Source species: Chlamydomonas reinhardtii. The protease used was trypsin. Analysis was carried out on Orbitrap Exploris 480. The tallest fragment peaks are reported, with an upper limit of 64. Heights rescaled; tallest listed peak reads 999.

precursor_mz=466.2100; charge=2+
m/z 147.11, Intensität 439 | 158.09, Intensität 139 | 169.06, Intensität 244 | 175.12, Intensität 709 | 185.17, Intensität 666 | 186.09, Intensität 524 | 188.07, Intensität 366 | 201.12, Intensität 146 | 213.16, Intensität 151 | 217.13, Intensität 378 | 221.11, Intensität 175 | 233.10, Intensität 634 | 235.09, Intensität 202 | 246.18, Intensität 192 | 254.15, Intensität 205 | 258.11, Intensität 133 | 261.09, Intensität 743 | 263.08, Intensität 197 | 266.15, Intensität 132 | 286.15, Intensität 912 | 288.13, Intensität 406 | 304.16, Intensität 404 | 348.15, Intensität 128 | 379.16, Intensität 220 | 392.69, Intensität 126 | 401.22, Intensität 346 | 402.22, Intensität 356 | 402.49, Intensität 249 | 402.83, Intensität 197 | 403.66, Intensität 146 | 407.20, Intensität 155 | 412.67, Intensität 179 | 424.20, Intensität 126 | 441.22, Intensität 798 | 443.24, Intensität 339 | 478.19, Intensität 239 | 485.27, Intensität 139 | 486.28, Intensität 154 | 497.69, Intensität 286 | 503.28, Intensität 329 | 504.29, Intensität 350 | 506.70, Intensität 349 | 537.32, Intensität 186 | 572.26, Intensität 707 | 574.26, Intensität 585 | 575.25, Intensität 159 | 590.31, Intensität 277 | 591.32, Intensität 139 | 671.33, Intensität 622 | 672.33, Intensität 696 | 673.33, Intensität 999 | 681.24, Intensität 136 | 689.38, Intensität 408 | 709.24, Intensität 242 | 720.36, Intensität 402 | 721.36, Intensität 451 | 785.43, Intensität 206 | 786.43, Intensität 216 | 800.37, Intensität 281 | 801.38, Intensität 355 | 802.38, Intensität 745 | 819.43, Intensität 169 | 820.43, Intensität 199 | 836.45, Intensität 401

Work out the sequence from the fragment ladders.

Given a precursor m/z of 466.2100 and a charge of 2+, the neutral mass equals 930.405 Da.

y series, read from the C-terminus, starting from water plus a proton (19.018):
y1 175.12: +156.10 = R
y2 304.16: +129.04 = E
y3 441.22: +137.06 = H
y4 572.26: +131.04 = M
y5 671.33: +99.07 = V
y6 800.37: +129.04 = E
Last y -> MH+ (whole peptide): 131.04 = M

Sequence matched: MEVMHER (theoretical mass 930.405 Da).

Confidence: very high, 99%
Identified fragments: 158.09 = y(1)-NH3, 175.12 = y(1), 233.10 = a(2), 261.09 = b(2), 286.15 = y(2)-H2O, 304.16 = y(2), 379.16 = b(6) 2+, 424.20 = y(3)-NH3, 441.22 = y(3), 572.26 = y(4), 671.33 = y(5), 800.37 = y(6)